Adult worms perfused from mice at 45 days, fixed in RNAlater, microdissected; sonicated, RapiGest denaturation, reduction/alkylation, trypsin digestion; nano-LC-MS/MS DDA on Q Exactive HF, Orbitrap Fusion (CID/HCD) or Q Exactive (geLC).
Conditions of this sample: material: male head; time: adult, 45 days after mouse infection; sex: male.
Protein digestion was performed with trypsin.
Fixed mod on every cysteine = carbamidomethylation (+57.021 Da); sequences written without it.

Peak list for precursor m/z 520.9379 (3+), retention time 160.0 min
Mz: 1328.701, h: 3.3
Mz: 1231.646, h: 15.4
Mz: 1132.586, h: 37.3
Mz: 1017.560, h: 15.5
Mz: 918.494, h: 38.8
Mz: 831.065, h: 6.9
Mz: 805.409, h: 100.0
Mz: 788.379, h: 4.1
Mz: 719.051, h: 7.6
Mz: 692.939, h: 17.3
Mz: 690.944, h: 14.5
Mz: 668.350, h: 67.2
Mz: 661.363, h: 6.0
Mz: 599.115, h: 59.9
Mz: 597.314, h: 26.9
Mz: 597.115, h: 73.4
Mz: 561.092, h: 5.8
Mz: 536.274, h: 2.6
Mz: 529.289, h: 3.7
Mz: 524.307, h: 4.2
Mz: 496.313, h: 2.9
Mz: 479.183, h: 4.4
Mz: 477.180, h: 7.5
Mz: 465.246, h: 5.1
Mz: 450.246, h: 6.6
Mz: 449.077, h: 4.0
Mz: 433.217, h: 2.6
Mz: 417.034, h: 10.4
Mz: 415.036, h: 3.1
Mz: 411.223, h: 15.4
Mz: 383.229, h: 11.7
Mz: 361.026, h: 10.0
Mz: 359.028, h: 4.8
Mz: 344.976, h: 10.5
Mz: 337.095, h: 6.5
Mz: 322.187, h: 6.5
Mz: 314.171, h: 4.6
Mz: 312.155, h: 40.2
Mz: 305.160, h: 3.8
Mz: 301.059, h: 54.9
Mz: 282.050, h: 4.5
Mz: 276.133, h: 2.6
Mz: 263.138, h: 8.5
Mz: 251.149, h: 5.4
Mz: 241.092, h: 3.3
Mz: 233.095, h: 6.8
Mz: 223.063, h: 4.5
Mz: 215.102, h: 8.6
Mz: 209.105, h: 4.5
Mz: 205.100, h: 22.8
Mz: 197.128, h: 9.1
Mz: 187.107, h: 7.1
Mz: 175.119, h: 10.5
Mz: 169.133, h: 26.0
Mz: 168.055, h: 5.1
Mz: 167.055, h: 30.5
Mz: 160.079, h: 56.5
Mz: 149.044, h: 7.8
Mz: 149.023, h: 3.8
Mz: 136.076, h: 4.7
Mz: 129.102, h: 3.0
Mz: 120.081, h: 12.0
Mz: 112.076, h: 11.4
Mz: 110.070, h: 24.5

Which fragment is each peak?
y1 (175.119), y2 (322.187), y3 (450.246), y4 (597.314), y5 (668.350), y6 (805.409), y7 (918.494), y8 (1017.560), y9 (1132.586), y10 (1231.646), y10 3+ (411.223), y11 (1328.701), b2 (233.095), y2-NH3 (305.160), y3-NH3 (433.217), y6-NH3 (788.379), a2 (205.100), internal PV-CO (169.133), internal VD-CO (187.107), internal PV (197.128), internal VD (215.102), internal LH (251.149), internal FQ (276.133), internal PVD (312.155), internal VDV (314.171), internal DVLH (465.246), internal PVDVL (524.307), internal PVDVLH (661.363), H immonium (110.070), F immonium (120.081)

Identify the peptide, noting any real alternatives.
MTPVDVLHAFQFR
Reliability: 99%